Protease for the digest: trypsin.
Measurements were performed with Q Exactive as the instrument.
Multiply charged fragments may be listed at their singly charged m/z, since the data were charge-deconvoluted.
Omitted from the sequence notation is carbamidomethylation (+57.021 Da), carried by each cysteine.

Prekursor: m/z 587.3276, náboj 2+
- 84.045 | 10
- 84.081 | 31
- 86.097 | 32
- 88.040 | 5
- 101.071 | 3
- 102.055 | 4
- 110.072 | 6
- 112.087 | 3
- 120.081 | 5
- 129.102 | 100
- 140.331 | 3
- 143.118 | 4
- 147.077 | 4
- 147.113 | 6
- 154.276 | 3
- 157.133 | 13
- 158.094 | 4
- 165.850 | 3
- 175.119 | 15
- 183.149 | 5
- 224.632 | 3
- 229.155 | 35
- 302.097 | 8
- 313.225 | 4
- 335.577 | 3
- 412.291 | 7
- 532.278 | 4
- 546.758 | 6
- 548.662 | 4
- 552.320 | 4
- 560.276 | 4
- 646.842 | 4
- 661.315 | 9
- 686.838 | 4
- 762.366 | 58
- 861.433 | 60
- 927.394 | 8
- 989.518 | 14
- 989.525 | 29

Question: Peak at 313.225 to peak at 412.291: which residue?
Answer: Delta = 99.066; match: valine (V) (residue mass 99.068).

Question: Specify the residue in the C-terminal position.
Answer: Arginine, i.e. R.

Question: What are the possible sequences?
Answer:
1. ALKVTEEVER (prob. 99%)

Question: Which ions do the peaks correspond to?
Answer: 861.433 [y7] | 762.366 [y6] | 86.097 [imm L/I] | 84.081 [imm K-NH3] | 989.525 [y8] | 175.119 [y1] | 157.133 [a2] | 84.045 [imm E-H2O] | 661.315 [y5] | 412.291 [b4] | 532.278 [y4] | 102.055 [imm E] | 313.225 [b3] | 158.094 [y1-NH3] | 112.087 [imm R-NH3]

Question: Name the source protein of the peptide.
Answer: Ferredoxin--nitrite reductase, chloroplastic (NIR1, Q39161), residues 481 to 490; it is shared, with other genes numbering 5.

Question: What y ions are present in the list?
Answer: y1, y4, y5, y6, y7 and y8.

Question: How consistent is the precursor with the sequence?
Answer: m/z calculated: 587.3273. Resulting error: +0.5 ppm.

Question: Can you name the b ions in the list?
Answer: b3 and b4.